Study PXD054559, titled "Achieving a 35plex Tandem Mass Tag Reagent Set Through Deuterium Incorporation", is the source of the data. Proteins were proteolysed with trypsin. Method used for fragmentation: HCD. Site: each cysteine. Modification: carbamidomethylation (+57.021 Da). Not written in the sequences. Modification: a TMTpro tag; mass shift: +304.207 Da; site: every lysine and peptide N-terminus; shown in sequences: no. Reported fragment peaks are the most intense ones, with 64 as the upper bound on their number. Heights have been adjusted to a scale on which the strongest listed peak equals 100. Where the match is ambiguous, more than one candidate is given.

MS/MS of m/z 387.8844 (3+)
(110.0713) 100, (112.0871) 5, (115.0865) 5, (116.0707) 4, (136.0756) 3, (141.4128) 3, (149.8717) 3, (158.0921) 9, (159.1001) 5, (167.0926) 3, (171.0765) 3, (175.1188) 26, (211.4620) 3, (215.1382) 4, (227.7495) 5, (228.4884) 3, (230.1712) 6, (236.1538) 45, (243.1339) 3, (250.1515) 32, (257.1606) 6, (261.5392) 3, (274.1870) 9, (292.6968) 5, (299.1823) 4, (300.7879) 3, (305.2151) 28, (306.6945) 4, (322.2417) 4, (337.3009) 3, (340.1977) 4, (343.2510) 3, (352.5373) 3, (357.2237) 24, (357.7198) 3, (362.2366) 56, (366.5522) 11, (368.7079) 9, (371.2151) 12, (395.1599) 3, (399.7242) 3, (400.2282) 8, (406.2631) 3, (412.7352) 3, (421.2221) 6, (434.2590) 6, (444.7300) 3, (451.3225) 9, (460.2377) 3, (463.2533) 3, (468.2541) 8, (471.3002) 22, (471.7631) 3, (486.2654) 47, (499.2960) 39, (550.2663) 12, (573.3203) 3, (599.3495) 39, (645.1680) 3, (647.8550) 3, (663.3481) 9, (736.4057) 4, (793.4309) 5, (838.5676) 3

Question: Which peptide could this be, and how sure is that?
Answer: GHLEM[Oxidation]VR [99%]

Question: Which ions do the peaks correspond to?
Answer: 110.0713 (imm. H), 112.0871 (imm. R-NH3), 158.0921 (y1-NH3), 175.1188 (y1), 215.1382 (int LE-CO), 243.1339 (int LE), 250.1515 (b2^2+), 257.1606 (y2-NH3), 274.1870 (y2), 305.2151 (intact tag), 306.6945 (b3^2+), 357.2237 (y3-CH4SO), 362.2366 (b1), 366.5522 (prec-CH4SO^3+), 371.2151 (b4^2+), 421.2221 (y3), 444.7300 (b5^2+), 471.3002 (a2), 486.2654 (y4-CH4SO), 499.2960 (b2), 550.2663 (y4), 599.3495 (y5-CH4SO), 663.3481 (y5)

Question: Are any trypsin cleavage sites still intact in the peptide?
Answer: There are none.

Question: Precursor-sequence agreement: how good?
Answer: The calculated value is m/z 387.8838, and the resulting error is +1.5 ppm.